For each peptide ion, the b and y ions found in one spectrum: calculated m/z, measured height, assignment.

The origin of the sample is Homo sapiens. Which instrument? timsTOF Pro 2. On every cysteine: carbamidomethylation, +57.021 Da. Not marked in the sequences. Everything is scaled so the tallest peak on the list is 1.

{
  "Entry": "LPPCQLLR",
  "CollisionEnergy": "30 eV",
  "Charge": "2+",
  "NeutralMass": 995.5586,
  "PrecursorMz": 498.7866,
  "peak_mz": [401.287, 596.286, 689.376, 709.370, 786.429, 883.482],
  "y": [0.823, 0.628, 1.000, 0.261, 0.460, 0.363],
  "ann": ["y_3", "b_5", "y_5", "b_6", "y_6", "y_7"]
}

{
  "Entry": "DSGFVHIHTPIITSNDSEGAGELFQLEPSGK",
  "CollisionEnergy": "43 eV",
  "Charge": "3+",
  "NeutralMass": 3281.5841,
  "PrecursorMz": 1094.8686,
  "peak_mz": [388.219, 602.809, 602.814, 630.346, 659.351, 709.875, 756.367, 758.404, 867.926, 893.426, 905.473, 911.442, 975.963, 983.455, 994.474, 1018.557, 1039.993, 1096.540, 1145.066, 1204.621, 1263.101, 1264.119, 1332.679, 1383.672, 1448.193],
  "y": [1.000, 0.784, 0.477, 0.399, 0.484, 0.784, 0.353, 0.647, 0.575, 0.059, 0.431, 0.673, 0.686, 0.673, 0.320, 0.274, 0.562, 0.954, 0.248, 0.268, 0.830, 0.739, 0.458, 0.667, 0.843],
  "ann": ["y_4", "b_11²⁺", "y_11²⁺", "y_6", "b_12²⁺", "b_13²⁺", "b_7", "y_7", "b_16²⁺", "b_8", "y_8", "b_17²⁺", "b_18²⁺", "y_19²⁺", "b_9", "y_9", "b_20²⁺", "y_21²⁺", "y_22²⁺", "y_11", "b_24²⁺", "y_24²⁺", "y_13", "b_26²⁺", "b_27²⁺"]
}

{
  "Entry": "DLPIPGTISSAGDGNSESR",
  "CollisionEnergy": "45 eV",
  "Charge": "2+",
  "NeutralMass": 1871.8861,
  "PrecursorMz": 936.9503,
  "peak_mz": [326.171, 649.290, 807.461, 892.375, 979.408, 1066.440, 1434.646, 1547.730],
  "y": [0.829, 1.000, 0.675, 0.598, 0.461, 0.556, 0.453, 0.444],
  "ann": ["b_3", "y_6", "b_8", "y_9", "y_10", "y_11", "y_15", "y_16"]
}

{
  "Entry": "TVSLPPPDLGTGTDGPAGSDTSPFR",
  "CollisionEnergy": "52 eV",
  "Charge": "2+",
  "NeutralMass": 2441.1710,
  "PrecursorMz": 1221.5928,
  "peak_mz": [498.292, 595.345, 607.320, 809.379, 866.400, 1034.490, 1206.539],
  "y": [1.000, 0.643, 0.643, 0.232, 0.241, 0.205, 0.527],
  "ann": ["b_5", "b_6", "y_5", "y_7", "y_8", "y_10", "y_12"]
}